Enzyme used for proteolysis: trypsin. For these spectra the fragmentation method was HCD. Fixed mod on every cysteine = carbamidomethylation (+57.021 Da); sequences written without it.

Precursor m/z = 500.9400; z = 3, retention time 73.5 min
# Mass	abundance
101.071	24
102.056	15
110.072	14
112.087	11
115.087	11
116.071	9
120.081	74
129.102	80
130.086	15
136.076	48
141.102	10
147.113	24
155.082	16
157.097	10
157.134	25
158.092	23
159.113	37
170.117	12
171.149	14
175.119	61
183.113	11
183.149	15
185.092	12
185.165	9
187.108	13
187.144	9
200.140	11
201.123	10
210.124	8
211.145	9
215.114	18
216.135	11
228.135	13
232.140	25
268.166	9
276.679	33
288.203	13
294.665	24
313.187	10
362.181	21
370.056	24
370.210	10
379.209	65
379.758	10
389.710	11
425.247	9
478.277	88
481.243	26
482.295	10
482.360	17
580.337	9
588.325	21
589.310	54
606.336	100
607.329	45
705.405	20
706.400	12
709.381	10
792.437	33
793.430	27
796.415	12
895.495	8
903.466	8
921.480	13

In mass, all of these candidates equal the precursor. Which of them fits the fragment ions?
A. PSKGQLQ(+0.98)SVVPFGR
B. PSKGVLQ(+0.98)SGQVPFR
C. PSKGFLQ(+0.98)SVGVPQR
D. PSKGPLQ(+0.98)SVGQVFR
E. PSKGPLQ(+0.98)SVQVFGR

E, that is, PSKGPLQ(+0.98)SVQVFGR. Per candidate, the matched b and y ions number 7 for A, 6 for B, 5 for C, 13 for D and 15 for E.

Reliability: probable, 90%
Explained peaks: 606.34 (y5), 478.28 (y4), 120.08 (imm F), 379.21 (y3), 175.12 (y1), 589.31 (y5-17), 159.11 (int. SV-28), 792.44 (y7), 232.14 (y2), 101.07 (imm Q), 158.09 (y1-17), 362.18 (y3-17), 705.41 (y6), 215.11 (y2-17), 155.08 (int. GP), 183.15 (int. PL-28), 228.14 (int. VQ), 921.48 (y8), 187.11 (int. SV), 185.09 (b2), 796.42 (b8), 112.09 (imm R-17), 216.14 (int. SK), 200.14 (int. VQ-28), 389.71 (b8-18^2), 370.21 (b4), 313.19 (b3), 709.38 (b7), 157.10 (b3^2), 211.15 (int. PL), 268.17 (int. GPL), 895.50 (b9), 903.47 (y8-18)